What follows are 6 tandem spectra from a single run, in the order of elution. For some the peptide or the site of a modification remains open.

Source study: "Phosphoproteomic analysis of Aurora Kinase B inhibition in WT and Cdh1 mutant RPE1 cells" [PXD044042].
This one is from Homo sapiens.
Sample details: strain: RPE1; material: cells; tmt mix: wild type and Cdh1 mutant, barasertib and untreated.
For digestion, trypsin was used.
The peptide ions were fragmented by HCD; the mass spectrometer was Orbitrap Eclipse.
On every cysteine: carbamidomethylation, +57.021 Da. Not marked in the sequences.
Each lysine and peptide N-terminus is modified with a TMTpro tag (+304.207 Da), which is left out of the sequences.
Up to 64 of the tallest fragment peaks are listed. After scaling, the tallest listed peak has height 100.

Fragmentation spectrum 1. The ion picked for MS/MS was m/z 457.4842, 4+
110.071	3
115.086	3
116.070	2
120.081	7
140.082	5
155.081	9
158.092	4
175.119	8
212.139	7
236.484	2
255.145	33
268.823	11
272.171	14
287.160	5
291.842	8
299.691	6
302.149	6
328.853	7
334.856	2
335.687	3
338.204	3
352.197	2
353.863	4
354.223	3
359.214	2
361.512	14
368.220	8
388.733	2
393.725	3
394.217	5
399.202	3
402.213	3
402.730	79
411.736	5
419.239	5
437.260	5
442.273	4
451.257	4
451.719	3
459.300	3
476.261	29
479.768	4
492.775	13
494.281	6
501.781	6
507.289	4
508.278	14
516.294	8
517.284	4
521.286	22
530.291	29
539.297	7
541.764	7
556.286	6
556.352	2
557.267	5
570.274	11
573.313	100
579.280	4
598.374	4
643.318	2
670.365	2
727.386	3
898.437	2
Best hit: HRHS[+79.9663]PTGPPGFPR
Match confidence: almost certain
Alternative assignments: -
Modified residues: phosphorylation on S4 | Intensity explained: 69% | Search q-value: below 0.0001 | Protein: RNA-binding protein 10 (RBM10, P98175) | Organism: Homo sapiens
What each peak is:
110.071	3	immonium H
115.086	3	unassigned
116.070	2	unassigned
120.081	7	immonium F
140.082	5	unassigned
155.081	9	GP internal
158.092	4	y1-NH3
175.119	8	y1
212.139	7	unassigned
236.484	2	unassigned
255.145	33	y2-NH3
268.823	11	unassigned
272.171	14	y2
287.160	5	y5++
291.842	8	unassigned
299.691	6	b2++
302.149	6	PGF internal
328.853	7	unassigned
334.856	2	unassigned
335.687	3	y6++
338.204	3	unassigned
352.197	2	unassigned
353.863	4	unassigned
354.223	3	unassigned
359.214	2	b3-H2O++
361.512	14	unassigned
368.220	8	b3++
388.733	2	unassigned
393.725	3	unassigned
394.217	5	unassigned
399.202	3	PPGF internal
402.213	3	y3-NH3
402.730	79	b4-H3PO4++
411.736	5	unassigned
419.239	5	y3
437.260	5	unassigned
442.273	4	b1
451.257	4	b5-H3PO4++
451.719	3	b4++
459.300	3	unassigned
476.261	29	y4
479.768	4	unassigned
492.775	13	unassigned
494.281	6	unassigned
501.781	6	b6-H3PO4++
507.289	4	unassigned
508.278	14	unassigned
516.294	8	unassigned
517.284	4	unassigned
521.286	22	unassigned
530.291	29	b7-H3PO4++
539.297	7	unassigned
541.764	7	b6-H2O++
556.286	6	y5-NH3
556.352	2	unassigned
557.267	5	unassigned
570.274	11	b7-H2O++
573.313	100	y5
579.280	4	b7++
598.374	4	b2
643.318	2	unassigned
670.365	2	y6
727.386	3	y7
898.437	2	unassigned

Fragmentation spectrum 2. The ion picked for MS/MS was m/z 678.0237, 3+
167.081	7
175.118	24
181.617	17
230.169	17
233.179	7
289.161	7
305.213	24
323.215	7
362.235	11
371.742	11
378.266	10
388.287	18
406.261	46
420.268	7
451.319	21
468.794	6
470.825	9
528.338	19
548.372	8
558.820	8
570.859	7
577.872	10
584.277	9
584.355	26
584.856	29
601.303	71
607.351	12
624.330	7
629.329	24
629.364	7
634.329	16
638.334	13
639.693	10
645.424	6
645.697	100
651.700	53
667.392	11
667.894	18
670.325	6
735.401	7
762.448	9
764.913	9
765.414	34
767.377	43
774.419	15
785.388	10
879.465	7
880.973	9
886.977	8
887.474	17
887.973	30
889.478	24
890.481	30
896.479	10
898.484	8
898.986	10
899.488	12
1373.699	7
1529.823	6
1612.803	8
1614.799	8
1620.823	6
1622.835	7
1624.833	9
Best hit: TPTMKPS[+79.9663]PSQNR
Match confidence: almost certain
Alternative assignments: -
Modified residues: phosphorylation on S7 | Intensity explained: 33% | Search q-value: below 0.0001 | Protein: Striated muscle preferentially expressed protein kinase (SPEG, Q15772) | Organism: Homo sapiens
What each peak is:
167.081	7	unassigned
175.118	24	y1
181.617	17	unassigned
230.169	17	unassigned
233.179	7	unassigned
289.161	7	y2
305.213	24	whole tag
323.215	7	unassigned
362.235	11	unassigned
371.742	11	unassigned
378.266	10	a1
388.287	18	unassigned
406.261	46	b1
420.268	7	unassigned
451.319	21	unassigned
468.794	6	unassigned
470.825	9	unassigned
528.338	19	unassigned
548.372	8	unassigned
558.820	8	unassigned
570.859	7	unassigned
577.872	10	unassigned
584.277	9	y5-NH3
584.355	26	b5++
584.856	29	b5++ isotope
601.303	71	y5
607.351	12	unassigned
624.330	7	unassigned
629.329	24	unassigned
629.364	7	unassigned
634.329	16	unassigned
638.334	13	unassigned
639.693	10	unassigned
645.424	6	unassigned
645.697	100	unassigned
651.700	53	unassigned
667.392	11	b7-H3PO4++
667.894	18	b7-H3PO4++ isotope
670.325	6	y6-H3PO4
735.401	7	b4
762.448	9	PTMK internal
764.913	9	b8++
765.414	34	unassigned
767.377	43	y7-H3PO4
774.419	15	unassigned
785.388	10	unassigned
879.465	7	unassigned
880.973	9	unassigned
886.977	8	unassigned
887.474	17	unassigned
887.973	30	unassigned
889.478	24	unassigned
890.481	30	unassigned
896.479	10	unassigned
898.484	8	unassigned
898.986	10	unassigned
899.488	12	unassigned
1373.699	7	unassigned
1529.823	6	unassigned
1612.803	8	unassigned
1614.799	8	unassigned
1620.823	6	unassigned
1622.835	7	unassigned
1624.833	9	unassigned

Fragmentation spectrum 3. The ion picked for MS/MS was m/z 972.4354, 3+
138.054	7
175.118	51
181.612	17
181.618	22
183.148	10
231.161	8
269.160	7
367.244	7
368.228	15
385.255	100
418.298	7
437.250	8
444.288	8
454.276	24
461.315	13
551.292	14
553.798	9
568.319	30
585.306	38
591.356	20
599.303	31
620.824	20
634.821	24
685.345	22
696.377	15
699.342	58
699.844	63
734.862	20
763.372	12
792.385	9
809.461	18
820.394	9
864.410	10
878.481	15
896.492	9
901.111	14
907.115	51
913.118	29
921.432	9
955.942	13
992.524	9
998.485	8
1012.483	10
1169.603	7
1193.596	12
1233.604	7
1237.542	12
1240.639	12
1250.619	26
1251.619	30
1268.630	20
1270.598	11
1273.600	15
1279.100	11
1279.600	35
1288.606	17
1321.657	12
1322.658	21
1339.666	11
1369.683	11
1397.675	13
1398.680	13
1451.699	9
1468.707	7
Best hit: VFEEM[+15.9949]NVDLQEELPS[+79.9663]LWNS[+79.9663]R
Match confidence: about even
Alternative assignments: LPQDHADSCVVSSDDEELS[+79.9663]RDR isolated at M+1, less likely
What each peak is (best match):
138.054	7	unassigned
175.118	51	y1
181.612	17	unassigned
181.618	22	unassigned
183.148	10	unassigned
231.161	8	unassigned
269.160	7	unassigned
367.244	7	unassigned
368.228	15	unassigned
385.255	100	unassigned
418.298	7	unassigned
437.250	8	unassigned
444.288	8	unassigned
454.276	24	unassigned
461.315	13	unassigned
551.292	14	unassigned
553.798	9	unassigned
568.319	30	unassigned
585.306	38	unassigned
591.356	20	unassigned
599.303	31	unassigned
620.824	20	unassigned
634.821	24	unassigned
685.345	22	unassigned
696.377	15	unassigned
699.342	58	unassigned
699.844	63	unassigned
734.862	20	unassigned
763.372	12	unassigned
792.385	9	unassigned
809.461	18	unassigned
820.394	9	unassigned
864.410	10	unassigned
878.481	15	unassigned
896.492	9	unassigned
901.111	14	unassigned
907.115	51	unassigned
913.118	29	unassigned
921.432	9	unassigned
955.942	13	unassigned
992.524	9	unassigned
998.485	8	unassigned
1012.483	10	unassigned
1169.603	7	b7
1193.596	12	unassigned
1233.604	7	unassigned
1237.542	12	unassigned
1240.639	12	unassigned
1250.619	26	unassigned
1251.619	30	unassigned
1268.630	20	unassigned
1270.598	11	unassigned
1273.600	15	unassigned
1279.100	11	unassigned
1279.600	35	unassigned
1288.606	17	unassigned
1321.657	12	unassigned
1322.658	21	unassigned
1339.666	11	unassigned
1369.683	11	unassigned
1397.675	13	b9
1398.680	13	b9 isotope
1451.699	9	unassigned
1468.707	7	unassigned

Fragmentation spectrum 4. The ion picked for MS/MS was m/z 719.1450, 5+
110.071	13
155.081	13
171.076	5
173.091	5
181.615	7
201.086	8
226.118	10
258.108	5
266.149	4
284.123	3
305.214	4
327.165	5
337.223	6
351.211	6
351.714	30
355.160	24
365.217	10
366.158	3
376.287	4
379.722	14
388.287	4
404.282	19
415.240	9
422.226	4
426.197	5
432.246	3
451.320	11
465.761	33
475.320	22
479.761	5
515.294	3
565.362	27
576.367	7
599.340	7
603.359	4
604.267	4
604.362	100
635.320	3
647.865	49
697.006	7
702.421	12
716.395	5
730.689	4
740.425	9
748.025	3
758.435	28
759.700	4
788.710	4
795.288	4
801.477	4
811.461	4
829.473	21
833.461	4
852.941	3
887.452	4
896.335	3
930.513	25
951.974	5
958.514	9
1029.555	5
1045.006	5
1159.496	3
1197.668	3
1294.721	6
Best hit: VAEPGAEATSSTGEES[+79.9663]GSEHPPAVPMHNK
Match confidence: highly likely
Alternative assignments: VAEPGAEATSSTGEESGS[+79.9663]EHPPAVPMHNK, less likely
Modified residues: phosphorylation on S16 | Intensity explained: 84% | Protein: Ribosomal RNA processing protein 1 homolog B (RRP1B, Q14684) | Organism: Homo sapiens
What each peak is (best match):
110.071	13	immonium H
155.081	13	PG internal
171.076	5	unassigned
173.091	5	AT internal
181.615	7	unassigned
201.086	8	AE internal
226.118	10	PGA internal
258.108	5	GAE internal
266.149	4	PPA internal
284.123	3	EPG internal
305.214	4	whole tag
327.165	5	unassigned
337.223	6	unassigned
351.211	6	unassigned
351.714	30	y3++
355.160	24	AEPG internal
365.217	10	PPAV internal
366.158	3	PMH internal
376.287	4	a1
379.722	14	unassigned
388.287	4	unassigned
404.282	19	b1
415.240	9	unassigned
422.226	4	unassigned
426.197	5	PGAEA internal
432.246	3	y9+++
451.320	11	y1
465.761	33	y5++
475.320	22	b2
479.761	5	unassigned
515.294	3	y6++
565.362	27	y2
576.367	7	a3
599.340	7	y8++
603.359	4	unassigned
604.267	4	unassigned
604.362	100	b3
635.320	3	unassigned
647.865	49	y9++
697.006	7	unassigned
702.421	12	y3
716.395	5	y10++
730.689	4	unassigned
740.425	9	b5-H2O
748.025	3	unassigned
758.435	28	b5
759.700	4	unassigned
788.710	4	unassigned
795.288	4	unassigned
801.477	4	a6
811.461	4	b6-H2O
829.473	21	b6
833.461	4	y4
852.941	3	y13++
887.452	4	y14-H3PO4++
896.335	3	unassigned
930.513	25	y5
951.974	5	y15-H3PO4++
958.514	9	b7
1029.555	5	b8
1045.006	5	y17-H3PO4++
1159.496	3	unassigned
1197.668	3	y8
1294.721	6	y9

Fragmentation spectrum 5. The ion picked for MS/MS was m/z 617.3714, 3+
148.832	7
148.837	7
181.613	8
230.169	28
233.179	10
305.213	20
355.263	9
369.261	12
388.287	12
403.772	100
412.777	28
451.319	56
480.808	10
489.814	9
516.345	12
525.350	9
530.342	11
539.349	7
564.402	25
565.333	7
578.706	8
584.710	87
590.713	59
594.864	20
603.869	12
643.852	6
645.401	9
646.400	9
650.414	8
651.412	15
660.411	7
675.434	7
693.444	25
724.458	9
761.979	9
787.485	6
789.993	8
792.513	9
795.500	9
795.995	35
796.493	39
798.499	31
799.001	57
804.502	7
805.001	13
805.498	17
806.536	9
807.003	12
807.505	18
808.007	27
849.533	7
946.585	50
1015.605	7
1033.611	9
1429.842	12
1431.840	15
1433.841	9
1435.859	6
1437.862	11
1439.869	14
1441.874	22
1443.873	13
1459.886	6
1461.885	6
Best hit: KS[+79.9663]PGVEIK
Match confidence: almost certain
Alternative assignments: -
Modified residues: phosphorylation on S2 | Intensity explained: 41% | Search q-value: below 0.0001 | Protein: BTB/POZ domain-containing protein KCTD3 (KCTD3, Q9Y597) | Organism: Homo sapiens
What each peak is:
148.832	7	unassigned
148.837	7	unassigned
181.613	8	unassigned
230.169	28	unassigned
233.179	10	unassigned
305.213	20	whole tag
355.263	9	unassigned
369.261	12	b1++
388.287	12	unassigned
403.772	100	b2-H3PO4++
412.777	28	unassigned
451.319	56	y1
480.808	10	b4-H3PO4++
489.814	9	unassigned
516.345	12	unassigned
525.350	9	unassigned
530.342	11	b5-H3PO4++
539.349	7	unassigned
564.402	25	y2
565.333	7	unassigned
578.706	8	unassigned
584.710	87	precursor-H3PO4+++
590.713	59	unassigned
594.864	20	b6-H3PO4++
603.869	12	unassigned
643.852	6	b6++
645.401	9	unassigned
646.400	9	unassigned
650.414	8	unassigned
651.412	15	b7-H3PO4++
660.411	7	unassigned
675.434	7	y3-H2O
693.444	25	y3
724.458	9	unassigned
761.979	9	unassigned
787.485	6	unassigned
789.993	8	unassigned
792.513	9	y4
795.500	9	unassigned
795.995	35	unassigned
796.493	39	unassigned
798.499	31	unassigned
799.001	57	unassigned
804.502	7	unassigned
805.001	13	unassigned
805.498	17	unassigned
806.536	9	b2-H3PO4
807.003	12	unassigned
807.505	18	unassigned
808.007	27	unassigned
849.533	7	y5
946.585	50	y6
1015.605	7	y7-H3PO4
1033.611	9	unassigned
1429.842	12	unassigned
1431.840	15	unassigned
1433.841	9	unassigned
1435.859	6	unassigned
1437.862	11	unassigned
1439.869	14	unassigned
1441.874	22	unassigned
1443.873	13	unassigned
1459.886	6	unassigned
1461.885	6	unassigned

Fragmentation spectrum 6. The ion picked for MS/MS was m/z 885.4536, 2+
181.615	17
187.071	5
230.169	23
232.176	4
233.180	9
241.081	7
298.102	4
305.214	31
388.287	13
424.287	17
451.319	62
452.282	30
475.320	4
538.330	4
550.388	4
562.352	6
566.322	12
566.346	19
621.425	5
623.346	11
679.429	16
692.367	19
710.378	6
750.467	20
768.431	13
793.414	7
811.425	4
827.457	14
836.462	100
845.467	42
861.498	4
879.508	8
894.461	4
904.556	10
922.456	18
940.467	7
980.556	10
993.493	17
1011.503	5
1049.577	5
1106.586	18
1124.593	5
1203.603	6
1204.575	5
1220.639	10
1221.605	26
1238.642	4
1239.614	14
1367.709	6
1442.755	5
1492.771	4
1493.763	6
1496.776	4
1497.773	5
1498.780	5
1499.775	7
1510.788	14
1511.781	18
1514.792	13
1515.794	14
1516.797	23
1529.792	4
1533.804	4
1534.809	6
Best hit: FNGS[+79.9663]TEALDK
Match confidence: more likely than not
Alternative assignments: FNGST[+79.9663]EALDK, less likely
Protein: Neurabin-2 (PPP1R9B, Q96SB3) | Organism: Homo sapiens
What each peak is (best match):
181.615	17	unassigned
187.071	5	unassigned
230.169	23	unassigned
232.176	4	unassigned
233.180	9	unassigned
241.081	7	unassigned
298.102	4	unassigned
305.214	31	whole tag
388.287	13	unassigned
424.287	17	a1
451.319	62	y1
452.282	30	b1
475.320	4	unassigned
538.330	4	a2
550.388	4	unassigned
562.352	6	unassigned
566.322	12	b2
566.346	19	y2
621.425	5	unassigned
623.346	11	b3
679.429	16	y3
692.367	19	b4-H3PO4
710.378	6	unassigned
750.467	20	y4
768.431	13	unassigned
793.414	7	b5-H3PO4
811.425	4	unassigned
827.457	14	unassigned
836.462	100	precursor-H3PO4++
845.467	42	unassigned
861.498	4	y5-H2O
879.508	8	y5
894.461	4	unassigned
904.556	10	unassigned
922.456	18	b6-H3PO4
940.467	7	unassigned
980.556	10	y6
993.493	17	b7-H3PO4
1011.503	5	unassigned
1049.577	5	y7-H3PO4
1106.586	18	b8-H3PO4
1124.593	5	unassigned
1203.603	6	unassigned
1204.575	5	unassigned
1220.639	10	y9-H3PO4
1221.605	26	b9-H3PO4
1238.642	4	unassigned
1239.614	14	unassigned
1367.709	6	unassigned
1442.755	5	unassigned
1492.771	4	unassigned
1493.763	6	unassigned
1496.776	4	unassigned
1497.773	5	unassigned
1498.780	5	unassigned
1499.775	7	unassigned
1510.788	14	unassigned
1511.781	18	unassigned
1514.792	13	unassigned
1515.794	14	unassigned
1516.797	23	unassigned
1529.792	4	unassigned
1533.804	4	unassigned
1534.809	6	unassigned